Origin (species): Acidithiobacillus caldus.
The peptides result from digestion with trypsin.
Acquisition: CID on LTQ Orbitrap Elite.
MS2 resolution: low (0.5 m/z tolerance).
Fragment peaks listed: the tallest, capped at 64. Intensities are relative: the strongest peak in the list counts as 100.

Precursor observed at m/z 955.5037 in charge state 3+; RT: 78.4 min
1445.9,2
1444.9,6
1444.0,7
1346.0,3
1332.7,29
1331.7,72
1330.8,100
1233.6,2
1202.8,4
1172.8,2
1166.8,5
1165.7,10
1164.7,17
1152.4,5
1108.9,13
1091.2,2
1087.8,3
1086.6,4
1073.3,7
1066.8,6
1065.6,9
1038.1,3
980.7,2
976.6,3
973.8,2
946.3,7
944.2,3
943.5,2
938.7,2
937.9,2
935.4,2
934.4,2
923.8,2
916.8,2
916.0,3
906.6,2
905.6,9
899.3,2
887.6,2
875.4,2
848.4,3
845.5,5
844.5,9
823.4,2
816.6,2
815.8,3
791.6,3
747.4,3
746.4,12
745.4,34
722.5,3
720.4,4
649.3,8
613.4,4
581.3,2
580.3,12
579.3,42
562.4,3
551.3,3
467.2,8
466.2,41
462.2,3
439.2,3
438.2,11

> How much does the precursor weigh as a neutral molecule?
2863.489 Da = 3 × (m/z − 1.00728).

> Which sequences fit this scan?
LRLLYEANPMAFLVEQAGGAASTGTQR (prob. 99%)

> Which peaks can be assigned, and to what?
562.4 y5; 649.3 y6; 720.4 y7; 791.6 y8; 848.4 y9; 905.6 y10; 906.6 y10 isotope; 976.6 y11; 1073.3 b20++; 1086.6 y12-H2O; 1087.8 y12-H2O isotope; 1108.9 b21++; 1152.4 b22++; 1202.8 b23++; 1233.6 y13; 1346.0 b26++

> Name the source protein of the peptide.
Fructose-1,6-bisphosphatase class 1 (fbp, A0A1E7YKW4), residues 276 to 302.

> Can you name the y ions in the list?
y5, y6, y7, y8, y9, y10, y11 and y13.

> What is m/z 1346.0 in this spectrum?
The ion b26++ gives the peak at m/z 1346.0; it corresponds to the first 26 residues (LRLLYEANPMAFLVEQAGGAASTGTQ), charge 2+.